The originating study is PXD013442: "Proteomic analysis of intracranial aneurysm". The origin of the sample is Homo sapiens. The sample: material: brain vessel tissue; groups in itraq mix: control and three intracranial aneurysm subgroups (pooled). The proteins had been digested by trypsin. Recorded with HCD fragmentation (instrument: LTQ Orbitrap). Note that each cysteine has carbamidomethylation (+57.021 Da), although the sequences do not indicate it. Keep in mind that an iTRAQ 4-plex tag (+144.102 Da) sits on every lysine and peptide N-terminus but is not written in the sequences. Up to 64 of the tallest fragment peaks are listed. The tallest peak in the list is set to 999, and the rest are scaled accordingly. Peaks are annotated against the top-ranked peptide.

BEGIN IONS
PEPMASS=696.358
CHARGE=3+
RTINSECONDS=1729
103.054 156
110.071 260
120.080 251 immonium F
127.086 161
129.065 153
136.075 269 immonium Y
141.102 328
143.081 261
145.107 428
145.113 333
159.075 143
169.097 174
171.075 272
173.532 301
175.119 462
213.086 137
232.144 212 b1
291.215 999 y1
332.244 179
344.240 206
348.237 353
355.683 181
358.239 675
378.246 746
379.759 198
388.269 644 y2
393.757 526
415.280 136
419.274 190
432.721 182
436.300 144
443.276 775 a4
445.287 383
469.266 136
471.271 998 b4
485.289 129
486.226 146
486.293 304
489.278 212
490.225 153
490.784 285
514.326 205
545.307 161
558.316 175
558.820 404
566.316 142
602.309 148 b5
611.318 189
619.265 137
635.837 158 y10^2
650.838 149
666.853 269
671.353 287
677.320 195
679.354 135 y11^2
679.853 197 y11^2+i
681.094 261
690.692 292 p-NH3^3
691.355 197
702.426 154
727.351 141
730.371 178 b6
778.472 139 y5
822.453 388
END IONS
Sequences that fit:
  SAPAMQSSGSFNYARPK: 0.99
Modified residues: only the fixed ones | Elemental formula: C85[13C]6H143N25[15N]2O27S | Bonds covered: 8 of 16 | Taxon: Homo sapiens | Neutral mass: 2086.052 Da | Residues the ladder does not order: A2-A4, S8-N12, Y13-R15